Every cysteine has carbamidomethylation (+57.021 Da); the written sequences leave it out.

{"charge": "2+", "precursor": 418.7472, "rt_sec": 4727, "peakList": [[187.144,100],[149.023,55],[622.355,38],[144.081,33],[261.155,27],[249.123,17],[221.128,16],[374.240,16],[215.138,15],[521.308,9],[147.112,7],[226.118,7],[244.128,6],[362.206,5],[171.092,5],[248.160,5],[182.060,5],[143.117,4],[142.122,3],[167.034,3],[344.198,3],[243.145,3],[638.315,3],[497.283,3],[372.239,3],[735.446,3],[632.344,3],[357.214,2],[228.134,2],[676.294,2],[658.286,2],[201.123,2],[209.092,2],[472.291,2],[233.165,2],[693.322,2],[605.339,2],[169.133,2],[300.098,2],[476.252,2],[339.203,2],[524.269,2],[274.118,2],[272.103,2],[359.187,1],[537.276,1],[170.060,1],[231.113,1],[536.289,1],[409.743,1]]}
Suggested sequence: TLTFLNK
Chance of being right: 0.99
Modifications: none; Formula: C39H65N9O11; Calculated monoisotopic mass: 835.4804 Da; Intensity explained: 62%; Bonds covered: 6 of 6; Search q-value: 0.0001; Residues the ladder does not order: none
Explained peaks:
  147.112 y(1)
  261.155 y(2)
  374.240 y(3)
  521.308 y(4)
  622.355 y(5)
  735.446 y(6)
  215.138 b(2)
  243.145 y(2)-18
  244.128 y(2)-17
  357.214 y(3)-17
  187.144 a(2)
  409.743 p-18^2
  221.128 TF-28 internal
  228.134 LN internal
  231.113 TF-18 internal
  249.123 TF internal
  344.198 LTF-18 internal
  362.206 LTF internal
  476.252 TFLN internal

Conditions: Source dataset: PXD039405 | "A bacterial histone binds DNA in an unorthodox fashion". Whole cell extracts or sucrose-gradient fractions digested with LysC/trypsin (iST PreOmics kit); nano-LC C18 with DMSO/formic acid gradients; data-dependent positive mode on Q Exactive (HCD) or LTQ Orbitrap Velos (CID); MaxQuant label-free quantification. Experimental condition: organism: Bdellovibrio bacteriovorus; material: cells; extract: whole cell extract; method: Q Exactive, HCD, 120 min gradient. Proteolysis was carried out with trypsin. MS2 fragmentation method: HCD.